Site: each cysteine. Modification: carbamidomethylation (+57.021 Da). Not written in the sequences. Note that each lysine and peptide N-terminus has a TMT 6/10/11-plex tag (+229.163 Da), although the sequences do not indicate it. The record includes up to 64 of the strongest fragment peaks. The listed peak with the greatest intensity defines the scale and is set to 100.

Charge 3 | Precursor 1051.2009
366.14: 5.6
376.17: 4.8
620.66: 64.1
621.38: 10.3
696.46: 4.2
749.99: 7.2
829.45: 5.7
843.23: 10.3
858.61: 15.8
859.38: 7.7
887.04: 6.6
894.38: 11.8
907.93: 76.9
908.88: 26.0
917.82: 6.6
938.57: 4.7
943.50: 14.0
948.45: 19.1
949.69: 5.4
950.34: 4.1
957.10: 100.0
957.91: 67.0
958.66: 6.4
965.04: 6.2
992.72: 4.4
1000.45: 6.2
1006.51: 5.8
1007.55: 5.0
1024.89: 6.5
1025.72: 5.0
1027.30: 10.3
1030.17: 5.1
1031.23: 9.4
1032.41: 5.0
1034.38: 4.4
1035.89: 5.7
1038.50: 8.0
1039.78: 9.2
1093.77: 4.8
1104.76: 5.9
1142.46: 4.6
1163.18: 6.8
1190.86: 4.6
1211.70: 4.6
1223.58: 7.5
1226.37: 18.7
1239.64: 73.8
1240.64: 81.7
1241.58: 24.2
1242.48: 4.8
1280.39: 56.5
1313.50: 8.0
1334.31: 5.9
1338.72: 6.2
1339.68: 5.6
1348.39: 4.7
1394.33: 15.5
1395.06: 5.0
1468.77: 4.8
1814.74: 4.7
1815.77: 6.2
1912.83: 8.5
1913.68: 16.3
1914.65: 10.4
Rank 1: NLGYRDS(ph)GYYWEVPPSEVQLLK
Conf.: confident
Other contenders: none in contention
Calculated mass: 3150.5833 Da
Explained intensity: 37%
Protein's organism: Homo sapiens
Identified fragments: {"y1": 376.17, "y9^2": 620.66, "b10^2": 749.99, "y5": 829.45, "b11^2": 843.23, "b12-H3PO4^2": 858.61, "b6": 948.45, "b13^2": 957.10, "y6": 958.66, "y8": 1142.46, "b18^2": 1211.70, "b19-H3PO4^2": 1226.37, "y9": 1239.64, "y10": 1338.72, "y20^2": 1348.39, "b13-H3PO4": 1814.74, "b13-H3PO4 13C": 1815.77, "b13": 1912.83}

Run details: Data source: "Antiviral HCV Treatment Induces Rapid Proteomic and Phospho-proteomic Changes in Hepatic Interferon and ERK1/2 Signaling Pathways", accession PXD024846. Origin (species): Homo sapiens. Sample details: material: liver biopsy; clinical group: chronic hepatitis C virus infection; treatment: before and after direct-acting antiviral therapy mixed in TMT plex. Mass spectrometer: Orbitrap Fusion. Low-resolution MS/MS; allow 0.5 m/z on fragment masses.